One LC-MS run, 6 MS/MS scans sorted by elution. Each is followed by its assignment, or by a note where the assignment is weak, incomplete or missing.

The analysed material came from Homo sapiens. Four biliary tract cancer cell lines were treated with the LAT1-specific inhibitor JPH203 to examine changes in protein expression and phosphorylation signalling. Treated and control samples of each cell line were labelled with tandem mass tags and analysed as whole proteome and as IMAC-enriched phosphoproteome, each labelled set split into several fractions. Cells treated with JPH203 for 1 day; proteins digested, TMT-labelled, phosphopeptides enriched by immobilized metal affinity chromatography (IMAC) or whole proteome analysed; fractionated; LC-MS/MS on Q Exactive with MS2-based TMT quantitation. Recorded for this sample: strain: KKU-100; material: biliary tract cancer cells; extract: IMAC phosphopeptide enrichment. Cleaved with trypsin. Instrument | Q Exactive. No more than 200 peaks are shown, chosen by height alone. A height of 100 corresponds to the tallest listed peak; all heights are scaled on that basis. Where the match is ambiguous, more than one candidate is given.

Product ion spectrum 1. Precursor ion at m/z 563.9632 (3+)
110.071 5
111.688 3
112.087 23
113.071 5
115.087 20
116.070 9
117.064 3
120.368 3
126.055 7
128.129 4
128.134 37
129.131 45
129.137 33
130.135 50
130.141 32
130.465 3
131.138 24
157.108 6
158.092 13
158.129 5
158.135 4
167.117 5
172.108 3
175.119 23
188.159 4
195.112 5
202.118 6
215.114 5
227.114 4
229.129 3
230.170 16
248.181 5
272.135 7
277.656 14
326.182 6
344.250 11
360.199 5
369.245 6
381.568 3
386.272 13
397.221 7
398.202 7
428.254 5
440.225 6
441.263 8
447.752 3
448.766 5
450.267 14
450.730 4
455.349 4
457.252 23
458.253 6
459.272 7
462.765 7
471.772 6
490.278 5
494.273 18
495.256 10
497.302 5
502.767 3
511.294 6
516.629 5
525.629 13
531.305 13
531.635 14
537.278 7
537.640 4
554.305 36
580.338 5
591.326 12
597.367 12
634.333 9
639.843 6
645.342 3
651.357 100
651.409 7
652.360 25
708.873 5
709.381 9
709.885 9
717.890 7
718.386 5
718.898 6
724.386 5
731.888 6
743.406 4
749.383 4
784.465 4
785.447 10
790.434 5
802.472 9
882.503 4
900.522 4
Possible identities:
* (tmt)-RQTTS(ph)RPPPAGGR, probability 50%
* (tmt)-RQT(ph)TSRPPPAGGR, probability 30%
* (tmt)-RQTT(ph)SRPPPAGGR, probability 20%
Taxon: Homo sapiens; Observed mass: 1688.868 Da
Peak identities (best match): 651.357 y7, 130.135 reporter ion, 129.131 reporter ion, 128.134 reporter ion, 554.305 y6, 129.137 reporter ion, 130.141 reporter ion, 652.360 y7 M+1, 131.138 reporter ion, 175.119 y1, 457.252 y5, 112.087 imm. R-17, 230.170 cleaved tag, 277.656 y6^2+, 531.635 precursor-98^3+ M+1, 158.092 y1-17, 386.272 b1, 531.305 precursor-98^3+, 597.367 b3-18, 785.447 b5-98, 634.333 y7-17, 537.278 y6-17, 272.135 y3-17, 440.225 y5-17, 458.253 y5 M+1, 157.108 y1-18, 326.182 y7^2+, 195.112 internal-PP, 167.117 internal-PP-28, 360.199 y4, 497.302 b2-17, 790.434 y8-17, 215.114 y2-17, 749.383 b12-18^2+, 128.129 reporter ion, 229.129 y5^2+

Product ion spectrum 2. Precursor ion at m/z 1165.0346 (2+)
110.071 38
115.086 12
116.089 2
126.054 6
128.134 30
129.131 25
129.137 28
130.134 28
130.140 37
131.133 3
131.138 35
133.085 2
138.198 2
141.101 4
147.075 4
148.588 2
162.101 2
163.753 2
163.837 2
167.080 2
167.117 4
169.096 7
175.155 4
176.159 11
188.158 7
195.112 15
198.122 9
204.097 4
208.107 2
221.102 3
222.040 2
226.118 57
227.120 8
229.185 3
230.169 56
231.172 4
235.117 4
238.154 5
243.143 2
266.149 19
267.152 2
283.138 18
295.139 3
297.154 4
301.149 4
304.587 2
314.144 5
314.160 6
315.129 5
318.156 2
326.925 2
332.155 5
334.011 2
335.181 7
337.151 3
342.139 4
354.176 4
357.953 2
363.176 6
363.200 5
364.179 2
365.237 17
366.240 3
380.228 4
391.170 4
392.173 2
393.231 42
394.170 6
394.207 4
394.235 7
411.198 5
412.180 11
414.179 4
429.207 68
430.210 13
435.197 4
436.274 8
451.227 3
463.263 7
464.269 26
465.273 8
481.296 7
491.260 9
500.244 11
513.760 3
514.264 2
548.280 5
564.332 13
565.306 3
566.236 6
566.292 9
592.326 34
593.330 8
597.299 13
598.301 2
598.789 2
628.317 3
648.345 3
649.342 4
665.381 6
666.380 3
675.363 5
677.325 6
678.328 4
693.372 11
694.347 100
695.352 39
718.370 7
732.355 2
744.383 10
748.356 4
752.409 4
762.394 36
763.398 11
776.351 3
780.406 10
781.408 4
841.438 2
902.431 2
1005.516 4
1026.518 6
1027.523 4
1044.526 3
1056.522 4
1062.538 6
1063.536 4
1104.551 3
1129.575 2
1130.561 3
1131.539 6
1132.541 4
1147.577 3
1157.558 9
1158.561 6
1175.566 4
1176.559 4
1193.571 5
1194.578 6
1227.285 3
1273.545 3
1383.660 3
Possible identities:
* (tmt)-YAQTS(ph)PQGMPQHPPAPQGQ, probability 98%
Backbone bonds with an ion: 12 of 18; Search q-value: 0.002; Taxon: Homo sapiens; Observed mass: 2328.055 Da
Peak identities: 694.347 y7, 429.207 y4, 226.118 internal-PQ, 230.169 cleaved tag, 393.231 b1, 695.352 y7 M+1, 110.071 imm. H, 130.140 reporter ion, 762.394 b5-98, 131.138 reporter ion, 592.326 b3, 128.134 reporter ion, 130.134 reporter ion, 129.137 reporter ion, 464.269 b2, 129.131 reporter ion, 266.149 internal-PPA, 283.138 internal-PQG, 365.237 a1, 195.112 internal-PP, 564.332 a3, 597.299 y6, 430.210 y4 M+1, 412.180 y4-17, 500.244 y5, 763.398 b5-98 M+1, 693.372 b4, 491.260 internal-PPAPQ, 198.122 internal-PQ-28, 465.273 b2 M+1, 593.330 b3 M+1, 436.274 a2, 227.120 internal-PQ M+1, 169.096 internal-PA, 394.235 b1 M+1, 363.176 internal-PQH, 677.325 y7-17, 665.381 a4, 675.363 b4-18, 315.129 y3-17, 363.200 internal-PPAP, 411.198 y4-18, 548.280 internal-PPAPQG, 314.144 y3-18, 332.155 y3, 204.097 y2, 147.075 y1, 1176.559 b9-98 M+1, 141.101 internal-PA-28, 231.172 cleaved tag M+1, 167.117 internal-PP-28, 1056.522 y10, 235.117 internal-HP, 1175.566 b9-98, 414.179 internal-PQGM, 678.328 y7-17 M+1, 394.207 internal-PAPQ, 301.149 internal-AQT, 297.154 internal-APQ, 354.176 internal-APQG, 628.317 internal-PQHPPA, 1044.526 b8-98, 666.380 a4 M+1, 451.227 internal-PAPQG, 366.240 a1 M+1, 1273.545 b9, 131.133 reporter ion, 364.179 internal-PQH M+1, 598.301 y6 M+1, 267.152 internal-PPA M+1

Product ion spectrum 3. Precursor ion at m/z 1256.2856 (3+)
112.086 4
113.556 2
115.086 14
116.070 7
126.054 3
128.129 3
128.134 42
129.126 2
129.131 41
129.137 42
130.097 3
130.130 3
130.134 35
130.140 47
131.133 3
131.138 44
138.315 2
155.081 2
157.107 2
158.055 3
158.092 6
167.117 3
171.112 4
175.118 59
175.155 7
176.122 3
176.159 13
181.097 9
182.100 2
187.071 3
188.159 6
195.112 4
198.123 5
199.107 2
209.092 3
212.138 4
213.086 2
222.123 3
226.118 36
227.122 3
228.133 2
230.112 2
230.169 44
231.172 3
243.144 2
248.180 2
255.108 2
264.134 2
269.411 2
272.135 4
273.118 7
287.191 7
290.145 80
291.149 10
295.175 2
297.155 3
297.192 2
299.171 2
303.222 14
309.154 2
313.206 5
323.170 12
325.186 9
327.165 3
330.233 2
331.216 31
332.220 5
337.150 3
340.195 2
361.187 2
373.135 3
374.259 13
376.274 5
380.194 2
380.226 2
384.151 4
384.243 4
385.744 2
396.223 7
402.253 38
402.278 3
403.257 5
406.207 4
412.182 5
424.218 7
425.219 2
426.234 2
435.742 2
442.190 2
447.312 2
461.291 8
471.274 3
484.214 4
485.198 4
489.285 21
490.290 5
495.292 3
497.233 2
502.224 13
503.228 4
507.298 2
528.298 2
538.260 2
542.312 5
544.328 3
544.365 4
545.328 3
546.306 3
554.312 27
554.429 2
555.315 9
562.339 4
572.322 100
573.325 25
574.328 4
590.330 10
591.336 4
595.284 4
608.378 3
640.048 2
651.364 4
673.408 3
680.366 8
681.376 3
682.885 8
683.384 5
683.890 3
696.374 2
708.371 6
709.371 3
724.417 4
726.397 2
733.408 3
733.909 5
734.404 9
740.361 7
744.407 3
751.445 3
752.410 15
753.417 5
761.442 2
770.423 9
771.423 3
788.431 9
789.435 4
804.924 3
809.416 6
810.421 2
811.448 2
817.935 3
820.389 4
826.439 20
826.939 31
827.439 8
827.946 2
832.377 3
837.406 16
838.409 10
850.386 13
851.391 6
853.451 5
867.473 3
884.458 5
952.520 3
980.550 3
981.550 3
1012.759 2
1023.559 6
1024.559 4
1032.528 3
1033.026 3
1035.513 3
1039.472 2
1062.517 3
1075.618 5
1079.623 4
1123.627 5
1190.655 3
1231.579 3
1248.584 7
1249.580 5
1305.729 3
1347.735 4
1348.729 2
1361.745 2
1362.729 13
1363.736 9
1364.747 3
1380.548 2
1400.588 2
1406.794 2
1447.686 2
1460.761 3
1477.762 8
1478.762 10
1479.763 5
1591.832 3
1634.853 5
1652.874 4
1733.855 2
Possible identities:
* (tmt)-TASTPTPPQT(ph)GGGLEPQAN(deam)GETPQVAVIVRPDDR, probability 70%
* (tmt)-TASTPT(ph)PPQTGGGLEPQANGETPQVAVIVRPDDR via the M+1 peak, probability 5%
* (tmt)-TASTPTPPQT(ph)GGGLEPQANGETPQVAVIVRPDDR via the M+1 peak, probability 5%
Observed mass: 3765.835 Da
Peak identities (best match): 572.322 b4-18, 290.145 y2, 175.118 y1, 130.140 reporter ion, 131.138 reporter ion, 230.169 cleaved tag, 129.137 reporter ion, 128.134 reporter ion, 129.131 reporter ion, 402.253 b2, 226.118 internal-PQ, 130.134 reporter ion, 331.216 b1, 826.939 y15^2+ M+1, 573.325 b4-18 M+1, 489.285 b3, 826.439 y15^2+, 303.222 a1, 502.224 y4, 374.259 a2, 323.170 internal-PPQ, 291.149 y2 M+1, 590.330 b4, 181.097 internal-TP-18, 770.423 b6-18, 788.431 b6, 325.186 internal-PQV, 827.439 y15^2+ M+2, 461.291 a3, 682.885 y12^2+, 273.118 y2-17, 396.223 internal-PQVA, 424.218 internal-TPPQ, 740.361 y6-17, 158.092 y1-17, 1023.559 y9-17, 412.182 internal-PQAN(deam), 853.451 y7-17, 403.257 b2 M+1, 198.123 internal-PQ-28, 683.384 y12^2+ M+1, 332.220 b1 M+1, 1634.853 y15-17, 733.909 y13^2+ M+1, 490.290 b3 M+1, 591.336 b4 M+1, 1347.735 y12-17, 112.086 imm. R-17, 484.214 y4-18, 562.339 a4, 503.228 y4 M+1, 384.243 b2-18, 171.112 internal-GL, 485.198 y4-17, 1024.559 y9-17 M+1, 195.112 internal-PP, 789.435 b6 M+1, 272.135 y2-18, 574.328 b4-18 M+2, 176.122 y1 M+1, 231.172 cleaved tag M+1, 733.408 y13^2+, 327.165 internal-TPQ, 227.122 internal-PQ M+1, 297.155 internal-PQA, 608.378 internal-PQVAVI, 495.292 internal-PQVAV, 130.130 reporter ion, 131.133 reporter ion, 471.274 b3-18, 867.473 b7-18, 187.071 internal-AN(deam), 952.520 y8-17, 683.890 y12^2+ M+2, 373.135 internal-AN(deam)GE, 771.423 b6-18 M+1, 128.129 reporter ion, 167.117 internal-PP-28, 299.171 internal-QVA, 1348.729 y12-17 M+1, 199.107 internal-TP, 827.946 y15^2+ M+3, 182.100 internal-TP-18 M+1, 157.107 y1-18, 213.086 internal-PD, 309.154 internal-TPQ-18, 228.133 internal-QV, 425.219 internal-TPPQ M+1, 435.742 y7^2+, 129.126 reporter ion, 426.234 internal-TPQV

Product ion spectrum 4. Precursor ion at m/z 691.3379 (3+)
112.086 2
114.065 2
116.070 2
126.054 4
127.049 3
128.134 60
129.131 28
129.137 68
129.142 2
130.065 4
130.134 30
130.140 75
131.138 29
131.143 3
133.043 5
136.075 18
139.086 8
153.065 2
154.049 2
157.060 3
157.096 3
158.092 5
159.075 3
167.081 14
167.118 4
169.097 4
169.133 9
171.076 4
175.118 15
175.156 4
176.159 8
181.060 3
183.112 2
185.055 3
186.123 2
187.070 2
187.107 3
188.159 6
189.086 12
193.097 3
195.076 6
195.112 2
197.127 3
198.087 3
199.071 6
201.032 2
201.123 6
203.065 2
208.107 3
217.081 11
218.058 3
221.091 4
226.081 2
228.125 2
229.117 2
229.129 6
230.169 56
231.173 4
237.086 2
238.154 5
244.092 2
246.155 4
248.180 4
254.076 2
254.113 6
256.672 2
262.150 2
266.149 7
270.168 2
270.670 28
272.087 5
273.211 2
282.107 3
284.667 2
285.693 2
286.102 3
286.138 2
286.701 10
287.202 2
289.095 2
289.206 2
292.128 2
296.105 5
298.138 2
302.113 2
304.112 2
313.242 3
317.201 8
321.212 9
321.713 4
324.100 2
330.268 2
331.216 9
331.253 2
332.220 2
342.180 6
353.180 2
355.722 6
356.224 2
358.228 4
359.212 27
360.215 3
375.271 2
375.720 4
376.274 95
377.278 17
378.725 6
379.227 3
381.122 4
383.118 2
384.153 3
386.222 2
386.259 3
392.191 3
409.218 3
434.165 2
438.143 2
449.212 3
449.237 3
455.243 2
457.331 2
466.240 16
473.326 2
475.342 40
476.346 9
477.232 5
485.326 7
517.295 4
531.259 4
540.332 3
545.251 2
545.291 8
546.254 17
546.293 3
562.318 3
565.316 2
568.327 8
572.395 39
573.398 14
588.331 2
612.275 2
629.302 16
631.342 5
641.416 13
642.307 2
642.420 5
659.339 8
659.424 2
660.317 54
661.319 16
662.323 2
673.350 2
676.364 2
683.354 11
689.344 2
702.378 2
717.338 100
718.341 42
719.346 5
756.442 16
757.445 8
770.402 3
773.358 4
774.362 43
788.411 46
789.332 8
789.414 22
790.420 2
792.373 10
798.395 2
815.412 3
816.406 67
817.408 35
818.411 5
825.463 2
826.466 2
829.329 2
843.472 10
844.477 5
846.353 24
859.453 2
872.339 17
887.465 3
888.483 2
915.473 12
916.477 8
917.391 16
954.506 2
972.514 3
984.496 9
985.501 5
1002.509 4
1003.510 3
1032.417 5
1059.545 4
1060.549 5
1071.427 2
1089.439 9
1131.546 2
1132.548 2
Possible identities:
* (tmt)-EWN(deam)GVVS(ph)ESDSPVK(tmt), probability 55%
Observed mass: 2070.992 Da
Peak identities: 717.338 b4, 376.274 y1, 130.140 reporter ion, 129.137 reporter ion, 816.406 b5, 128.134 reporter ion, 230.169 cleaved tag, 660.317 b3, 788.411 a5, 718.341 b4 M+1, 475.342 y2, 572.395 y3, 817.408 b5 M+1, 130.134 reporter ion, 131.138 reporter ion, 129.131 reporter ion, 359.212 b1, 789.414 a5 M+1, 377.278 y1 M+1, 661.319 b3 M+1, 756.442 y5-18, 573.398 y3 M+1, 641.416 y4-18, 915.473 b6, 189.086 internal-ES-28, 217.081 internal-ES, 286.701 y3^2+, 843.472 y6-18, 476.346 y2 M+1, 321.212 y4-18^2+, 169.133 internal-PV-28, 331.216 a1, 984.496 b7-98, 545.291 b2, 916.477 b6 M+1, 757.445 y5-18 M+1, 199.071 internal-ES-18, 378.725 y5-18^2+, 844.477 y6-18 M+1, 719.346 b4 M+2, 818.411 b5 M+2, 642.420 y4-18 M+1, 1060.549 y8-98 M+1, 985.501 b7-98 M+1, 517.295 a2, 321.713 y4-18^2+ M+1, 231.173 cleaved tag M+1, 1059.545 y8-98, 197.127 internal-PV, 972.514 y7-18, 379.227 y5-18^2+ M+1, 546.293 b2 M+1, 360.215 b1 M+1, 185.055 internal-SD-18, 131.143 reporter ion, 157.096 internal-GV, 203.065 internal-SD, 662.323 b3 M+2, 129.142 reporter ion, 287.202 y3^2+ M+1, 790.420 a5 M+2, 798.395 b5-18, 659.424 y4, 689.344 a4, 457.331 y2-18, 642.307 b3-18, 332.220 a1 M+1, 302.113 internal-WN(deam)

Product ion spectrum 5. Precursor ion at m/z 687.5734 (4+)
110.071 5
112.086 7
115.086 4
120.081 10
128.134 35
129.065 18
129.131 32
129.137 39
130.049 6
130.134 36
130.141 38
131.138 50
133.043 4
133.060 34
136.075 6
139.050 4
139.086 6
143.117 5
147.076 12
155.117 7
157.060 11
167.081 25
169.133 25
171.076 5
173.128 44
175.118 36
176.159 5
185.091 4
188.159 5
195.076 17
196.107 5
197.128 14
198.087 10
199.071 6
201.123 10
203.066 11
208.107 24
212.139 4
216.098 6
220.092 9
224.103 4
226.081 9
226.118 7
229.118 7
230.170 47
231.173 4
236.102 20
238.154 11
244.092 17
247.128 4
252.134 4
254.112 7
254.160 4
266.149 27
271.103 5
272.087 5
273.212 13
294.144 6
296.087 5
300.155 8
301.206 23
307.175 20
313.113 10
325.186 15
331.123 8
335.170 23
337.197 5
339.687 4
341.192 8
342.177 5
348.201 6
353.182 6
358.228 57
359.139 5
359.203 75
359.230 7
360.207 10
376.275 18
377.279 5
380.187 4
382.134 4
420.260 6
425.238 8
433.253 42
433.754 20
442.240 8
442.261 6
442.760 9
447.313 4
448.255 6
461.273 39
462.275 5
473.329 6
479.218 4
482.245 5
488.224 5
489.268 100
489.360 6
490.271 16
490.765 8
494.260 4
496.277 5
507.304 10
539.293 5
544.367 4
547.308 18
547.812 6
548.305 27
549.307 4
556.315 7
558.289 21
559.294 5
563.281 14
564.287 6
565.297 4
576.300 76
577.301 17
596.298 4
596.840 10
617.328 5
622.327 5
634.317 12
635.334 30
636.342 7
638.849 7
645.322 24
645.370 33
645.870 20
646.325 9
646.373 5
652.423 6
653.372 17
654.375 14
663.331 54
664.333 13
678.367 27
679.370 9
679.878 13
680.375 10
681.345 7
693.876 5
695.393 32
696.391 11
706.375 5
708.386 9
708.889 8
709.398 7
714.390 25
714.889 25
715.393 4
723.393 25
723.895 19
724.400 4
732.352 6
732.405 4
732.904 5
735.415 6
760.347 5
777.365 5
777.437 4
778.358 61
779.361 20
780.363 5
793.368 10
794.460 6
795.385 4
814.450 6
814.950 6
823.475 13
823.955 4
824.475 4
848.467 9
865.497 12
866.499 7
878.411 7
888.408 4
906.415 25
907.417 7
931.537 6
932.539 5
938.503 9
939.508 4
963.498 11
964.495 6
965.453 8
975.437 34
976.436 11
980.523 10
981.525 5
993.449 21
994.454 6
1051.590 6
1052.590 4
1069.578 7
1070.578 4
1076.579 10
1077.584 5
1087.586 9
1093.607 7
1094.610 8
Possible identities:
* (tmt)-AGMSSN(deam)QS(ph)ISSPVLDAVPRT(ph)PSR, probability 85%
Backbone bonds with an ion: 12 of 22; Taxon: Homo sapiens; Observed mass: 2746.264 Da
Peak identities: 489.268 b3, 576.300 b4, 359.203 y3, 778.358 b6, 358.228 b2, 663.331 b5, 131.138 reporter ion, 230.170 cleaved tag, 173.128 internal-IS-28, 433.253 y8-98^2+, 129.137 reporter ion, 461.273 a3, 130.141 reporter ion, 130.134 reporter ion, 175.118 y1, 128.134 reporter ion, 975.437 b8-98, 645.370 y12-98^2+, 129.131 reporter ion, 695.393 y6-98, 635.334 a5, 548.305 a4, 169.133 internal-PV-28, 167.081 internal-SP-18, 906.415 b7, 645.322 b5-18, 301.206 b1, 558.289 b4-18, 779.361 b6 M+1, 433.754 y8-98^2+ M+1, 645.870 y12-98^2+ M+1, 547.308 y10-98^2+, 244.092 internal-N(deam)Q, 577.301 b4 M+1, 490.271 b3 M+1, 197.128 internal-PV, 664.333 b5 M+1, 273.212 a1, 865.497 y8-98, 203.066 internal-SN(deam), 696.391 y6-98 M+1, 976.436 b8-98 M+1, 980.523 y9-98, 596.840 y11-98^2+, 793.368 y6, 360.207 y3 M+1, 201.123 internal-IS, 313.113 internal-SN(deam)Q-18, 646.325 b5-18 M+1, 442.240 y4-98, 341.192 y3-18, 490.765 y9-98^2+, 1094.610 y10-98 M+1, 300.155 internal-LDA, 331.123 internal-SN(deam)Q, 425.238 internal-PVLD, 866.499 y8-98 M+1, 907.417 b7 M+1, 1093.607 y10-98, 112.086 imm. R-17, 229.118 internal-LD, 636.342 a5 M+1, 359.230 b2 M+1, 794.460 y7-98, 547.812 y10-98^2+ M+1, 216.098 internal-N(deam)Q-28, 348.201 y6-98^2+, 496.277 internal-PVLDA, 981.525 y9-98 M+1, 732.904 y14-98^2+ M+1, 462.275 a3 M+1, 760.347 b6-18, 559.294 b4-18 M+1, 646.373 y12-98^2+ M+2, 342.177 y3-17, 482.245 y8^2+, 780.363 b6 M+2, 888.408 b7-18, 596.298 y10^2+, 732.405 y14-98^2+, 254.160 internal-PR, 185.091 internal-SP, 231.173 cleaved tag M+1, 549.307 a4 M+1

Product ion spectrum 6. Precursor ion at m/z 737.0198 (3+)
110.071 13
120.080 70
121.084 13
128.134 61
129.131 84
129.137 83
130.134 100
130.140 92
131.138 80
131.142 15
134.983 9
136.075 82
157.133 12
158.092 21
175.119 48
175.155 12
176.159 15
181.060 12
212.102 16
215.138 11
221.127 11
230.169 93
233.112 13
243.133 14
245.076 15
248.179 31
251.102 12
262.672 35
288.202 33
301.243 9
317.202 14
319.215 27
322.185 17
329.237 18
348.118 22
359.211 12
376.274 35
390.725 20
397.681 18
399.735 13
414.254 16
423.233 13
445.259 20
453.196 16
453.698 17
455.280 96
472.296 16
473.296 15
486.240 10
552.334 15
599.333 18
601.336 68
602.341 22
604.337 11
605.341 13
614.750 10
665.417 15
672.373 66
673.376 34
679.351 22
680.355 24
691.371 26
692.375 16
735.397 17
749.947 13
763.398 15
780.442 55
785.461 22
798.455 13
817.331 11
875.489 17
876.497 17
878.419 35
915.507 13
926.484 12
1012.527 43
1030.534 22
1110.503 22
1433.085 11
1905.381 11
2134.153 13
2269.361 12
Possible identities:
* (tmt)-EIEAIES(ph)DSFVQQTFR via the M+1 peak, probability 95%
Backbone bonds with an ion: 10 of 15; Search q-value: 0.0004; Taxon: Homo sapiens; Observed mass: 2208.038 Da (M+1 peak)
Peak identities: 130.134 reporter ion, 230.169 cleaved tag, 130.140 reporter ion, 129.131 reporter ion, 129.137 reporter ion, 131.138 reporter ion, 120.080 imm. F, 601.336 b3, 672.373 b4, 128.134 reporter ion, 175.119 y1, 1012.527 y8, 673.376 b4 M+1, 680.355 y5 M+1, 679.351 y5, 602.341 b3 M+1, 785.461 b5, 158.092 y1-17, 322.185 y2, 472.296 b2, 131.142 reporter ion, 423.233 y3, 121.084 imm. F M+1, 359.211 b1